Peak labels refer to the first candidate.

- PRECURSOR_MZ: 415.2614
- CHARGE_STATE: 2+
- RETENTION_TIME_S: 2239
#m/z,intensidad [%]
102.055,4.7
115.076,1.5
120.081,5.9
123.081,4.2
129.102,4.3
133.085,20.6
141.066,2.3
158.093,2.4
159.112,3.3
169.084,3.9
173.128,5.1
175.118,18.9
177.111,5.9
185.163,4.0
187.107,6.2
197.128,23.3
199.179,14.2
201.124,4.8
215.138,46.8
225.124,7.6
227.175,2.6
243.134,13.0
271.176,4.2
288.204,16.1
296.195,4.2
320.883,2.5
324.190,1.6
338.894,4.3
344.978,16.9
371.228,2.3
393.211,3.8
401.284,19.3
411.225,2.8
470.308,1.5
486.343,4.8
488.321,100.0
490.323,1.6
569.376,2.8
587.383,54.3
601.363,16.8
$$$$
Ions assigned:
488.321,y4
587.383,y5
215.138,a2
401.284,y3
175.118,y1
288.204,y2
199.179,int. LL-CO
243.134,b2
225.124,b2-H2O
187.107,int. VS
173.128,int. SL-CO
201.124,int. SL
102.055,a1
271.176,y2-NH3
159.112,int. VS-CO
411.225,b4-H2O
569.376,y5-H2O
227.175,int. LL
158.093,y1-NH3
324.190,b3-H2O
470.308,y4-H2O
Peptide candidates:
1. ELVSLLR, probability 0.99
PTMs: none; Chemical formula: C37H68N10O11; Monoisotopic mass: 828.5069 Da; Error: +1.6 ppm; Intensity explained: 71%; Bond coverage: 5 of 6; Protein match: Electron transfer flavoprotein subunit beta (etfB, P94550); Protein's organism: Bacillus subtilis

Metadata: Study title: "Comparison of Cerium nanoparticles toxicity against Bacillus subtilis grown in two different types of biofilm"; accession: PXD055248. Sampled organism(s): Bacillus subtilis. Cell pellets lysed in urea/CTAB buffer, proteins embedded in photopolymerised polyacrylamide plugs, reduced, alkylated, in-gel trypsin digestion; nanoLC C18 (nanoACQUITY) coupled to Q Exactive Plus, positive mode, top-10 data-dependent HCD. Conditions of this sample: strain: NCIB3610. The digest was prepared with trypsin.